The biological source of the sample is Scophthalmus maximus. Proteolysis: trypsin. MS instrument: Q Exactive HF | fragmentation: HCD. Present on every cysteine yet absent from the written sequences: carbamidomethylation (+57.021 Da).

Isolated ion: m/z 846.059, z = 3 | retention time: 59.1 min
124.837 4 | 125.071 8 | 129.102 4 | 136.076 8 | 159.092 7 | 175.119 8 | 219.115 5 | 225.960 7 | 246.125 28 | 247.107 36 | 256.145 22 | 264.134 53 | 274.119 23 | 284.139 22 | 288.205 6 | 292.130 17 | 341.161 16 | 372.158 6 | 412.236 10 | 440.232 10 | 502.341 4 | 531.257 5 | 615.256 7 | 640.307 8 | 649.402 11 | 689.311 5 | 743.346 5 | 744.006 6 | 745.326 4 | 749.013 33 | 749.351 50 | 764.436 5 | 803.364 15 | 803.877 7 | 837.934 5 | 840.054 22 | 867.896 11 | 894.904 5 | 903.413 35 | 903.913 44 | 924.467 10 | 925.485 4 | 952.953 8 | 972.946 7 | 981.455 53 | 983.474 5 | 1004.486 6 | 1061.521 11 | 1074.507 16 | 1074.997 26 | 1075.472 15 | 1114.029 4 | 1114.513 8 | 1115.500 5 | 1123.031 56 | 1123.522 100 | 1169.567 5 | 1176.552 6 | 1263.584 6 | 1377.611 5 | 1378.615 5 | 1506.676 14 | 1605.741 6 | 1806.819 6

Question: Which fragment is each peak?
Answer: 136.08 immonium Y, 159.09 immonium W, 175.12 y1, 256.15 int PW-CO, 264.13 a2, 274.12 b2-H2O, 284.14 int PW, 288.21 y2, 292.13 b2, 341.16 int PWG, 372.16 b3-NH3, 440.23 int PWGV, 502.34 y4, 531.26 y8²⁺, 615.26 b5-NH3, 649.40 y5, 689.31 y11²⁺, 745.33 y12-NH3²⁺, 764.44 y6, 803.36 y13²⁺, 840.05 parent-H2O³⁺, 867.90 y14²⁺, 894.90 y15-NH3²⁺, 903.41 y15²⁺, 903.91 y15²⁺ 13C, 924.47 y7, 952.95 y16²⁺, 972.95 y17-NH3²⁺, 981.46 y17²⁺, 1061.52 y8, 1074.51 y18²⁺, 1114.03 y19-H2O²⁺, 1114.51 y19-NH3²⁺, 1123.03 y19²⁺, 1176.55 y9, 1263.58 y10, 1377.61 y11, 1378.62 y11 13C, 1506.68 y12, 1605.74 y13

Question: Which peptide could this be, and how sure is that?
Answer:
- QYPWGVAEVENSDHCDFTILR, probability 99%

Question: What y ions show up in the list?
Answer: y1, y2, y4, y5, y6, y7, y8, y9, y10, y11, y12, y13, y14, y15, y16, y17, y18 and y19.

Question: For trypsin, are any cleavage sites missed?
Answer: Zero missed sites.

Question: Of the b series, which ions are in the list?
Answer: b2.

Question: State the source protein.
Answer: Septin-7 (F2P81_016491, A0A6A4S9R7), residues 311 to 331 (shared; other genes: 2).